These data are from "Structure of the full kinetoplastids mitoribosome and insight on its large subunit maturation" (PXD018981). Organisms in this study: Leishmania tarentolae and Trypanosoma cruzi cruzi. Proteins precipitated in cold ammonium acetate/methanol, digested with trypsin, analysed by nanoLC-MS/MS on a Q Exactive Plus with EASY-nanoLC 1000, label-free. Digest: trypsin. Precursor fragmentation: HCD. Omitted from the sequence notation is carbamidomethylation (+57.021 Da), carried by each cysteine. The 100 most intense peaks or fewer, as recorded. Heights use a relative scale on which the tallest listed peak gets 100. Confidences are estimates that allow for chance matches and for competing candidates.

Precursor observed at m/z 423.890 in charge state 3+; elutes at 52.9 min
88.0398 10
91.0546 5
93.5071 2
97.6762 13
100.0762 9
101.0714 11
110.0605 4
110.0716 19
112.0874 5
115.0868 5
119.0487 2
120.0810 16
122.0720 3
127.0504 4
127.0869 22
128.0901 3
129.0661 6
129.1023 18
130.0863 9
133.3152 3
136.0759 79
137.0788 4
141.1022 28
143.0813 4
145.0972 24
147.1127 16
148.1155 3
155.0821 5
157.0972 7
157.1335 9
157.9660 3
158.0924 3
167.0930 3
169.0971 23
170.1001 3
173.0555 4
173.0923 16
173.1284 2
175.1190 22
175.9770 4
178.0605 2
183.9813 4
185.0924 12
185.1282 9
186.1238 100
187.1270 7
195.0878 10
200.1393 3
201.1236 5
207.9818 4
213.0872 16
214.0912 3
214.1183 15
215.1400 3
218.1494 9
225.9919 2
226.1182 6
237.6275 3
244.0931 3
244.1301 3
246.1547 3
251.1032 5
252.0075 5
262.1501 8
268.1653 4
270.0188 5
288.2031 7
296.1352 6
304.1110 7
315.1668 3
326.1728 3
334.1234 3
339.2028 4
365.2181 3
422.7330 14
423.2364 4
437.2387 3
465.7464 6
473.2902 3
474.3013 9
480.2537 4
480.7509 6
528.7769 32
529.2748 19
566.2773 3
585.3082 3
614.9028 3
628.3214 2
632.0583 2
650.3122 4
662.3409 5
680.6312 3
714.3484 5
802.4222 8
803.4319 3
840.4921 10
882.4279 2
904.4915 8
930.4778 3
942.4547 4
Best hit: NVPDIEEARAR
ID confidence: probable, 95%
Share of listed intensity explained: 28%
Cleavages seen: 5 of 10
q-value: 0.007
From protein: Uncharacterized protein (LtaPh_2710600, A0A640KKI3)
Position in protein: 176-186
Protein's organism: Leishmania tarentolae
Fragment ions:
  175.1190 y1
  246.1547 y2
  473.2902 y4
  480.2537 y8^2+
  528.7769 y9^2+
  214.1183 b2
  158.0924 y1-NH3
  585.3082 y5-NH3
  714.3484 y6-NH3
  942.4547 y8-NH3
  650.3122 b6-H2O
  186.1238 a2
  326.1728 internal-PDI
  88.0398 immonium D
  112.0874 immonium R-NH3
  187.1270 a2 isotope
  529.2748 y9^2+ isotope